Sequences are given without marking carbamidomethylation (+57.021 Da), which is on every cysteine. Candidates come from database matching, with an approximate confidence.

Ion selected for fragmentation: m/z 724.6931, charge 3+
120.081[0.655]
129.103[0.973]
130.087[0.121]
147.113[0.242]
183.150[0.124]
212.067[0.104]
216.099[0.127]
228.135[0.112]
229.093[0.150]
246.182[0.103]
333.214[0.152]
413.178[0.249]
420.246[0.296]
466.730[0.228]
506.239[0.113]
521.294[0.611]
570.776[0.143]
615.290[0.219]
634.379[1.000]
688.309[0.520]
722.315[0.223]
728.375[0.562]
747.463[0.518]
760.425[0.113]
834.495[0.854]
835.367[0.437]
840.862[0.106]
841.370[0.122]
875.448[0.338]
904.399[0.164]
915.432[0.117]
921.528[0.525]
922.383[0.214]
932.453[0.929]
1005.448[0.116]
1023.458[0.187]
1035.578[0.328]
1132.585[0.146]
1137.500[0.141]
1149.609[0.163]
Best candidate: KINGCDFSTNNSSILTSSVK (0.99)
PTMs: only the fixed ones
Theoretical neutral mass: 2171.0528 Da
Share of listed intensity explained: 65%
Bonds covered: 12 of 19
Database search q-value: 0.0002
From protein: Gametocyte surface protein P230 (PFS230, P68874)
Species: Plasmodium falciparum
Observed mass: 2171.057 Da
Order taken from the database: K1-D6, F7-T9
Assignments: immonium F = 120.081, y1-H2O+ = 129.103, y1-NH3+ = 130.087, y1+ = 147.113, internal TN = 216.099, internal IN = 228.135, internal NN = 229.093, y2+ = 246.182, y3+ = 333.214, y4+ = 420.246, y5+ = 521.294, y6+ = 634.379, b6+ = 688.309, y7+ = 747.463, y8+ = 834.495, b8-H2O+ = 904.399, y9+ = 921.528, b9-H2O+ = 1005.448, b9+ = 1023.458, y10+ = 1035.578, y11-NH3+ = 1132.585, b10+ = 1137.500, y11+ = 1149.609

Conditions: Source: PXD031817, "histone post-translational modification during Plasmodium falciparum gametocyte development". This sample is of Plasmodium falciparum 3D7 origin. Saponin-released gametocytes lysed in Triton buffer; histones acid-extracted (0.25 M HCl), TCA-precipitated, separated by SDS-PAGE, three gel slices digested with trypsin, chymotrypsin or elastase; NanoAcquity nanoLC coupled to Q Exactive Plus Orbitrap MS/MS. Conditions of this sample: strain: 3D7; material: gametocytes; extract: acid-extracted histones, in-gel digest. Protease: trypsin. Analysis was carried out on Q Exactive Plus.